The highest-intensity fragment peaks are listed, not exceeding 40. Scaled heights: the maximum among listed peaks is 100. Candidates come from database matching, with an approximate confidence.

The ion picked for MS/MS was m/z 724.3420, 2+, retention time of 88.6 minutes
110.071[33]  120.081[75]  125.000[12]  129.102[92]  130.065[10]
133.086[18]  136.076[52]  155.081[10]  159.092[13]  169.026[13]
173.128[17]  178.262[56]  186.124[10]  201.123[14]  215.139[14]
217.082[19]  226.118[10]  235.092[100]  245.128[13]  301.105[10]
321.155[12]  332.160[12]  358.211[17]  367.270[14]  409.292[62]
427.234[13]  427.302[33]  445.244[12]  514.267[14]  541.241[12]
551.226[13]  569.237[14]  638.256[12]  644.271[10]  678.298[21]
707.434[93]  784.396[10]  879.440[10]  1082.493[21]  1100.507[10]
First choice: SGGFGYSPFLSITD
ID confidence: toss-up, 60%
Measured neutral mass: 1446.669 Da
Ion assignments:
  235.092 y2
  120.081 imm F
  136.076 imm Y
  1082.493 b11-H2O
  217.082 y2-H2O
  358.211 internal PFL
  569.237 b6
  551.226 b6-H2O
  638.256 b7-H2O
  445.244 internal SPFL
  332.160 internal SPF
  541.241 a6
  1100.507 b11
  879.440 y8

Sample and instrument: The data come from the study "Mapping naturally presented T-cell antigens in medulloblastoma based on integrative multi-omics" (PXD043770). The sample was taken from Homo sapiens. Conditions of this sample: material: brain tumor tissue; clinical group: medulloblastoma; extract: HLA class II immunoprecipitation (Tü39 and L243). Proteolytic digestion was not part of the sample preparation. Peptides were fragmented with HCD and the spectra were recorded on Orbitrap Fusion Lumos.